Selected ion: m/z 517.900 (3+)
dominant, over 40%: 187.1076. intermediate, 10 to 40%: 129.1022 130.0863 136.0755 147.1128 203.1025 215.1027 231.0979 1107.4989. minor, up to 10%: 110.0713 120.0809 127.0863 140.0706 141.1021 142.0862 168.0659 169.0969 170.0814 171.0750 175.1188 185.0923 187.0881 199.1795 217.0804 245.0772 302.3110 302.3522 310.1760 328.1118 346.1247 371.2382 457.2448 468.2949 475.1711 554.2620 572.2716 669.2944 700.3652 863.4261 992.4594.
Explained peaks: y1 (147.1128), y2 (310.1760), y3 (457.2448), y4 (572.2716), y5 (700.3652), y6 (863.4261), y8 (1107.4989), y10^2 (669.2944), b2 (215.1027), y1-H2O (129.1022), y1-NH3 (130.0863), y4-H2O (554.2620), a2 (187.1076), TE-CO internal (203.1025), ED-CO internal (217.0804), TE internal (231.0979), ED internal (245.0772), TED-H2O internal (328.1118), TED internal (346.1247), imm(F) (120.0809), imm(Y) (136.0755)
Ranked matches:
1) DVTEDEYKDFYK 99%
Chemical formula: C70H98N14O26 | Matched intensity: 77% | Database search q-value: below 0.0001 | Source protein: Heat shock protein HSP 90-alpha (QR46_4218, A0A132NNY9) | Position in protein: 281-292 | Protein's organism: Giardia duodenalis | Measured neutral mass: 1550.678 Da | Order taken from the database: D1-V2, T3-E4, D5-E6

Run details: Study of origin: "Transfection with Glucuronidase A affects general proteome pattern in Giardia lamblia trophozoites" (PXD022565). The sample was obtained from Giardia duodenalis assemblage B. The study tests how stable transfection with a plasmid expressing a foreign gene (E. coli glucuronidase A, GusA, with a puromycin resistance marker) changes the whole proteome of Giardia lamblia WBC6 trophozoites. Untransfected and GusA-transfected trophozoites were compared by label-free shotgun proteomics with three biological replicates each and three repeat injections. Experimental condition: strain: WBC6; material: trophozoites; genotype: wild type (untransfected); medium: modified TYI-S-33. Protease: trypsin. Measured on Q Exactive HF (HCD).